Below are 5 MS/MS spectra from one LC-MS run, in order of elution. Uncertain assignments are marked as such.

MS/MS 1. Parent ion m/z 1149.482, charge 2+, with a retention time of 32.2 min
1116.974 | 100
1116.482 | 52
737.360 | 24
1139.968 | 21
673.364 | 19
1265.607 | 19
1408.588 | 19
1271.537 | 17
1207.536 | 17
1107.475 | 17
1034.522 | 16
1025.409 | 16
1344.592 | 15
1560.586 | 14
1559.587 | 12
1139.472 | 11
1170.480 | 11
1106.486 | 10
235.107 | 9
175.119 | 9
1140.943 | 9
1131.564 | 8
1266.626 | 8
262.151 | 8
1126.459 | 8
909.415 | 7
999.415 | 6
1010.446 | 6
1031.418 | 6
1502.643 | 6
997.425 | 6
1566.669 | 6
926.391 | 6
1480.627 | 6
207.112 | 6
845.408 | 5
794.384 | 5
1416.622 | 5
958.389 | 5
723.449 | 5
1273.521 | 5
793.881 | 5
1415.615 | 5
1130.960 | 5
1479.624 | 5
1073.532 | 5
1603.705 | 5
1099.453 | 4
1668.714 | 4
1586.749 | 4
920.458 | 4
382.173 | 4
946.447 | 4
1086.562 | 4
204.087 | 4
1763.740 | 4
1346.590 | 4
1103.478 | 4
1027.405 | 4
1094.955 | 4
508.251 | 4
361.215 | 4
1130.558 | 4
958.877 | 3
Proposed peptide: AYFSC[Carbamidomethyl]TSAHTC[Carbamidomethyl]TGDGTAM[Oxidation]VSR with an M+2 precursor, 99%
Labelled peaks: 175.119 [y1] | 262.151 [y2] | 361.215 [y3] | 508.251 [y4] | 737.360 [y7] | 909.415 [y9] | 1010.446 [y10] | 1170.480 [y11] | 1271.537 [y12] | 1408.588 [y13] | 1479.624 [y14] | 1566.669 [y15] | 1031.418 [y19++] | 235.107 [b2] | 382.173 [b3] | 1025.409 [b9] | 1126.459 [b10] | 1559.587 [b14] | 673.364 [y7-CH4SO] | 845.408 [y9-CH4SO] | 1106.486 [y11-CH4SO] | 1207.536 [y12-CH4SO] | 1344.592 [y13-CH4SO] | 1603.705 [y16-CH4SO] | 1763.740 [y17-CH4SO] | 207.112 [a2] | 1139.472 [precursor-H2O++] | 1139.968 [precursor-NH3++] | 1480.627 [y14 isotope] | 1560.586 [b14 isotope]

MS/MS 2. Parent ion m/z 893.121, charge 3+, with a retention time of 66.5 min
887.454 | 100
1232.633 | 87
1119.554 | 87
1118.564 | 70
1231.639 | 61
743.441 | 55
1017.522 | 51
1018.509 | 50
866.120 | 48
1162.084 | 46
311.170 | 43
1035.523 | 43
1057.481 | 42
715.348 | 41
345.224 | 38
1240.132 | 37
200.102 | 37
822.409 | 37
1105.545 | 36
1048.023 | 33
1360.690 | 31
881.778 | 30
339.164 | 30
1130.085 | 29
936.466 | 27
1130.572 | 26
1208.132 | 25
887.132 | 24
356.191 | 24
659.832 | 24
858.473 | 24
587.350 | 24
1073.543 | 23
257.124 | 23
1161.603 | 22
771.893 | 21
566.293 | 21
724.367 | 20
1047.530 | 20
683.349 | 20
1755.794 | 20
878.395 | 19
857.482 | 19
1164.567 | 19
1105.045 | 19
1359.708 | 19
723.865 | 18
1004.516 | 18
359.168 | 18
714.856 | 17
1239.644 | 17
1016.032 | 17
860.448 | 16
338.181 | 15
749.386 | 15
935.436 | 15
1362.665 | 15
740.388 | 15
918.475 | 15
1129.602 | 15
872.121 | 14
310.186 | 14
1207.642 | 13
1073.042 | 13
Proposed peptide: no confident match

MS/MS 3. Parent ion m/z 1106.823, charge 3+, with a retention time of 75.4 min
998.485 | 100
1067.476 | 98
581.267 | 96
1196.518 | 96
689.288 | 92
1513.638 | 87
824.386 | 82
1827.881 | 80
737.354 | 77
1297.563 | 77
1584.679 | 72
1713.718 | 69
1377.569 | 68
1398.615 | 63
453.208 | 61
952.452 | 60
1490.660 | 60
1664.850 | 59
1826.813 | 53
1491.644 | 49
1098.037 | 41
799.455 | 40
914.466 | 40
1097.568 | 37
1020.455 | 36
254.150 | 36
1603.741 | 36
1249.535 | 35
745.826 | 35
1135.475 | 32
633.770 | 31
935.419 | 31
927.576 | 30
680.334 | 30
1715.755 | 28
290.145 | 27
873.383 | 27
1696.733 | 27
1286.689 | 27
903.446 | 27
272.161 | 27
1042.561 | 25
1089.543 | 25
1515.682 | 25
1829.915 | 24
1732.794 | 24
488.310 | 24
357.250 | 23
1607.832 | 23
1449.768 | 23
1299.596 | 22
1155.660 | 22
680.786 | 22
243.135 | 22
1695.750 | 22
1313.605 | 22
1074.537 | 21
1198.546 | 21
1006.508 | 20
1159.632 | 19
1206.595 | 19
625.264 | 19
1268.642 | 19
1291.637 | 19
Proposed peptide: MTVAHM[Oxidation]WFDNQIIEADTTEDQSGVQYDR with an M+2 precursor, 70% or M[Oxidation]TVAHMWFDNQIIEADTTEDQSGVQYDR with an M+2 precursor, 20% or MTVAHMW[Oxidation]FDNQIIEADTTEDQSGVQYDR with an M+2 precursor, 10%
Positional isomers that this scan does not fully resolve.
Labelled peaks under the best match: 290.145 [y2] | 453.208 [y3] | 581.267 [y4] | 680.334 [y5] | 737.354 [y6] | 824.386 [y7] | 952.452 [y8] | 1067.476 [y9] | 1196.518 [y10] | 1297.563 [y11] | 1398.615 [y12] | 1513.638 [y13] | 1584.679 [y14] | 1713.718 [y15] | 1826.813 [y16] | 873.383 [b7] | 1020.455 [b8] | 1135.475 [b9] | 625.264 [b10++] | 1377.569 [b11] | 689.288 [b11++] | 1490.660 [b12] | 745.826 [b12++] | 1603.741 [b13] | 1732.794 [b14] | 935.419 [y8-NH3] | 680.786 [b11-NH3++] | 1715.755 [b14-NH3] | 243.135 [internal-IE] | 254.150 [internal-TVA-H2O] | 272.161 [internal-TVA]

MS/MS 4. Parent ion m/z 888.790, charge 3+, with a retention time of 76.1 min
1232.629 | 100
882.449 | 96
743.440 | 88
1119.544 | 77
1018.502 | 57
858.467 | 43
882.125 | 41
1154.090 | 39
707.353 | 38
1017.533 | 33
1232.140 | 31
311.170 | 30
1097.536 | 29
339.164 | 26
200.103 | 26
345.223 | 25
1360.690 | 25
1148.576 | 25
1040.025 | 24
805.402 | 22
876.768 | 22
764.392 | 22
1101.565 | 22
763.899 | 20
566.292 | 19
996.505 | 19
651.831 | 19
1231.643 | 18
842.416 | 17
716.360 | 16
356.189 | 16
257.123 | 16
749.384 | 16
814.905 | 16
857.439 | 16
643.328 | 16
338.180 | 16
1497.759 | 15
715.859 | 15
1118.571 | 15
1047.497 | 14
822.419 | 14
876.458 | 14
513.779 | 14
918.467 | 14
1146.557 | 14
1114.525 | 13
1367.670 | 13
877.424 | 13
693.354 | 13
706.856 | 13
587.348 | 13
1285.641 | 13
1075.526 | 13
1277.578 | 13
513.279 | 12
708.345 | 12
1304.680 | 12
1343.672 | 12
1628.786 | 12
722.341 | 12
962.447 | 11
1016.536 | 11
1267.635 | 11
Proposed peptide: QAGVIDSHLVM[Oxidation]HQLTC[Carbamidomethyl]N[Deamidated]GVLEGIR, 90%
Labelled peaks: 345.223 [y3] | 587.348 [y5] | 743.440 [y7] | 858.467 [y8] | 1018.502 [y9] | 1119.544 [y10] | 1232.629 [y11] | 1360.690 [y12] | 1497.759 [y13] | 749.384 [y13++] | 200.103 [b2] | 257.123 [b3] | 356.189 [b4] | 1343.672 [y12-NH3] | 1146.557 [y20-NH3++] | 338.180 [b4-H2O] | 339.164 [b4-NH3] | 566.292 [b6-H2O] | 708.345 [b13-NH3++] | 764.392 [b14-H2O++] | 814.905 [b15-H2O++]

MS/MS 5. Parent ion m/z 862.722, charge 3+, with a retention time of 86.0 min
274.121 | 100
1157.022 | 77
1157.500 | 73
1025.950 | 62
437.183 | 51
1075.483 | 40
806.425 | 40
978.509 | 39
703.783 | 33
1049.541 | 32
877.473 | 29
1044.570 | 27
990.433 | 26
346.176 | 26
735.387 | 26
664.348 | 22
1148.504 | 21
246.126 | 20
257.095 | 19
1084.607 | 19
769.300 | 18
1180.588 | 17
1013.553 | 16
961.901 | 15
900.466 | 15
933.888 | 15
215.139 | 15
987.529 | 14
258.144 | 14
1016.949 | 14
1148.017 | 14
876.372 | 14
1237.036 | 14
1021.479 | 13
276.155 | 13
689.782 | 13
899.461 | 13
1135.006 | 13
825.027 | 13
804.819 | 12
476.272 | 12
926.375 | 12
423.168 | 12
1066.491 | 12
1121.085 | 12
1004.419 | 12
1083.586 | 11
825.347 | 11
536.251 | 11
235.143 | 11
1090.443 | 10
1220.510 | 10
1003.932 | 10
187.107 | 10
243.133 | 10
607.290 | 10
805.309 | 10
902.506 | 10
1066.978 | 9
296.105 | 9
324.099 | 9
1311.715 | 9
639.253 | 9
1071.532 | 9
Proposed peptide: LC[Carbamidomethyl]YVALDFEQEMATAAASTSLEK with a potassium ion in place of a proton (+37.956 Da) (unlocalised), 90%
Labelled peaks: 276.155 [y2] | 476.272 [y4] | 664.348 [y6] | 735.387 [y7] | 806.425 [y8] | 877.473 [y9] | 978.509 [y10] | 1049.541 [y11] | 1180.588 [y12] | 876.372 [y16++] | 933.888 [y17++] | 990.433 [y18++] | 1025.950 [y19++] | 1075.483 [y20++] | 1157.022 [y21++] | 1237.036 [y22++] | 825.027 [y22+++] | 274.121 [b2] | 437.183 [b3] | 536.251 [b4] | 607.290 [b5] | 258.144 [y2-H2O] | 1016.949 [y19-H2O++] | 1066.491 [y20-H2O++] | 1066.978 [y20-NH3++] | 1148.017 [y21-H2O++] | 1148.504 [y21-NH3++] | 246.126 [a2] | 215.139 [internal-LE-CO] | 243.133 [internal-LE] | 296.105 [internal-C[Carbamidomethyl]Y-CO] | 324.099 [internal-C[Carbamidomethyl]Y] | 423.168 [internal-C[Carbamidomethyl]YV]

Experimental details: The sample originates from Nasonia vitripennis. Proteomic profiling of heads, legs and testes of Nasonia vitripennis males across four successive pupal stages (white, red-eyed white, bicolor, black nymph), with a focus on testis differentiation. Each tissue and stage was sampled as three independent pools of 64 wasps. Enzyme: trypsin. Spectra were acquired on Q Exactive HF.